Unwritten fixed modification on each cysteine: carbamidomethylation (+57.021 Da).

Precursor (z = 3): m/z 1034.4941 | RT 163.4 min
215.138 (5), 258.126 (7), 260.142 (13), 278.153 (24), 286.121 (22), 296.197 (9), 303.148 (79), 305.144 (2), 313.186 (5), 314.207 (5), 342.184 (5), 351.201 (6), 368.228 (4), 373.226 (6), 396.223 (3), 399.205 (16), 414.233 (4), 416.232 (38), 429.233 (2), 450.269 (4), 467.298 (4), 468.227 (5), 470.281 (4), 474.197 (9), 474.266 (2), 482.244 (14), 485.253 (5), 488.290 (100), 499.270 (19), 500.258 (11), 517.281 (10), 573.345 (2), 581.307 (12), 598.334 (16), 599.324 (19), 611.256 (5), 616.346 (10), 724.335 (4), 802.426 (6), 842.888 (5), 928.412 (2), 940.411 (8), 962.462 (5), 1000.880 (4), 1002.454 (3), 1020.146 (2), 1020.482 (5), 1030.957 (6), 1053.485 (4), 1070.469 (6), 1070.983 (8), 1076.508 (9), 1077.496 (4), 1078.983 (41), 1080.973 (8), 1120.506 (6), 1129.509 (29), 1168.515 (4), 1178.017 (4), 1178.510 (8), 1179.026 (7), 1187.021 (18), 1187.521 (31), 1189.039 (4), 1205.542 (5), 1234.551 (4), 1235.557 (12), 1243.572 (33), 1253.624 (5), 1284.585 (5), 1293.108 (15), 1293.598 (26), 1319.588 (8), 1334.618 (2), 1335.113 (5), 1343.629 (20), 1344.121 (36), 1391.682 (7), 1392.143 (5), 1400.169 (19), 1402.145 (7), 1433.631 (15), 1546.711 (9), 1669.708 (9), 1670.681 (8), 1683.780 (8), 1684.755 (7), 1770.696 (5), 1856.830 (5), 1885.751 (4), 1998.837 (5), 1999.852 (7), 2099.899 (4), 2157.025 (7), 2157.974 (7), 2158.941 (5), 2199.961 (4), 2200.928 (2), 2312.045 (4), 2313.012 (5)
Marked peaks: 215.138 (internal-LT); 260.142 (y2-H2O); 278.153 (y2); 286.121 (b2-NH3); 296.197 (internal-LTV-H2O); 303.148 (b2); 314.207 (internal-LTV); 342.184 (internal-PIM); 373.226 (y3-H2O); 399.205 (b3-NH3); 416.232 (b3); 429.233 (internal-TVID); 470.281 (y4-H2O); 474.197 (internal-PGFGD); 488.290 (y4); 499.270 (b4-H2O); 500.258 (b4-NH3); 517.281 (b4); 598.334 (b5-H2O); 599.324 (b5-NH3); 611.256 (internal-PGFGDH); 616.346 (b5); 802.426 (y6); 928.412 (y15^2); 962.462 (y7); 1070.469 (y18-NH3^2); 1076.508 (y8); 1078.983 (y18^2); 1120.506 (y19-H2O^2); 1129.509 (y19^2); 1178.017 (y20-H2O^2); 1178.510 (y20-NH3^2); 1187.021 (y20^2); 1187.521 (y9-H2O); 1205.542 (y9); 1234.551 (b21-H2O^2); 1243.572 (b21^2); 1284.585 (y22-NH3^2); 1293.108 (y22^2); 1293.598 (y22^2 isotope); 1319.588 (y10); 1334.618 (y23-H2O^2); 1335.113 (y23-NH3^2); 1343.629 (y23^2); 1344.121 (y23^2 isotope); 1400.169 (y24^2); 1433.631 (y11); 1546.711 (y12); 1683.780 (y13)
Peptide matches:
1. [+43.0058]-MKLTVIDTPGFGDHINNENCWQPIMK: confident, 98%
Modifications: carbamylation on the N-terminus
Molecular formula: C135H209N37O41S3
Calculated monoisotopic mass: 3100.4569 Da
Bond coverage: 19 of 25
Protein's organism: Homo sapiens

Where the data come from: The sample was taken from Homo sapiens. Sample details: strain: LoVo. The proteins had been digested by trypsin. Tandem mass spectra were obtained by HCD.